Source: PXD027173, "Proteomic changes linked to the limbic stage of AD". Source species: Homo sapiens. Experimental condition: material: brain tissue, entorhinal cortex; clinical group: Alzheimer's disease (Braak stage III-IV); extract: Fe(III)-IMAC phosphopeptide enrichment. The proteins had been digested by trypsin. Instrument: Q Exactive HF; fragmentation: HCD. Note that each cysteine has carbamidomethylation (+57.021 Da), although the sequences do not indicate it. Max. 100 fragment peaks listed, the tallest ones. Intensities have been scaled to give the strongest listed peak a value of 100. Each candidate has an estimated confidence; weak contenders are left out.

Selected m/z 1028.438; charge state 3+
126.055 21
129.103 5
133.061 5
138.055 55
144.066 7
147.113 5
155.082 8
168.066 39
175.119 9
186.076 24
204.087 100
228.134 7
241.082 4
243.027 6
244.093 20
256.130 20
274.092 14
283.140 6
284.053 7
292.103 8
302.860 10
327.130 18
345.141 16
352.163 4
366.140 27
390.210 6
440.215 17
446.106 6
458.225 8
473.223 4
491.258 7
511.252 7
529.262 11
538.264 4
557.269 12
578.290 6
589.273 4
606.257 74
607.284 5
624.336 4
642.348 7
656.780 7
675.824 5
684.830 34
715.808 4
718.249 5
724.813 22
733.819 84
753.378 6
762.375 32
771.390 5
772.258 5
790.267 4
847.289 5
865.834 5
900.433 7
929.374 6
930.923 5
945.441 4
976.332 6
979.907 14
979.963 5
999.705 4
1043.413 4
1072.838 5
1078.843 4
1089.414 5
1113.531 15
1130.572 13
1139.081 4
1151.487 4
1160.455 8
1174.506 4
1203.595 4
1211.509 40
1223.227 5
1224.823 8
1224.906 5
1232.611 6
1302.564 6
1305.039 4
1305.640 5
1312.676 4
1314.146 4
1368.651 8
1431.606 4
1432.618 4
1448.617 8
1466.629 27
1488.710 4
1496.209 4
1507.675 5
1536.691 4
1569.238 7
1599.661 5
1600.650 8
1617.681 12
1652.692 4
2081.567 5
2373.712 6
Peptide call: DQTIALEECNQEGEPGTPANS(+79.97)PSSTSQR, 99%
Calculated mass: 3082.2823 Da | Backbone bonds with an ion: 20 of 27 | From protein: Immunoglobulin superfamily member 1 (IGSF1, Q8N6C5) | Protein's organism: Homo sapiens | Residues the ladder does not order: D1-Q2, C9-N10, G13-E14, P15-G16, P18-A19, P22-S23, S26-Q27
Ion assignments:
internal PG 155.082
y1 175.119
b2 244.093
internal PGT 256.130
internal PAN 283.140
b3-H2O 327.130
b3 345.141
y3 390.210
b4-H2O 440.215
b4 458.225
y9-H3PO4++ 473.223
y4 491.258
b5-H2O 511.252
b5 529.262
internal PGTPAN 538.264
y11-H3PO4++ 557.269
y5 578.290
y11++ 606.257
b6-H2O 624.336
b6 642.348
y12++ 656.780
y14-H3PO4++ 684.830
y14-H2O++ 724.813
y14++ 733.819
b7-H2O 753.378
y7 762.375
b7 771.390
b8 900.433
y8 929.374
y9-H3PO4 945.441
y9 1043.413
y11-H3PO4 1113.531
b10 1174.506
y11 1211.509
b11 1302.564
y24-NH3++ 1305.039
y14-H3PO4 1368.651
b12 1431.606
b12 isotope 1432.618
y14-H2O 1448.617
y14 1466.629
b14-H2O 1599.661
b14-NH3 1600.650
b14 1617.681
y16 1652.692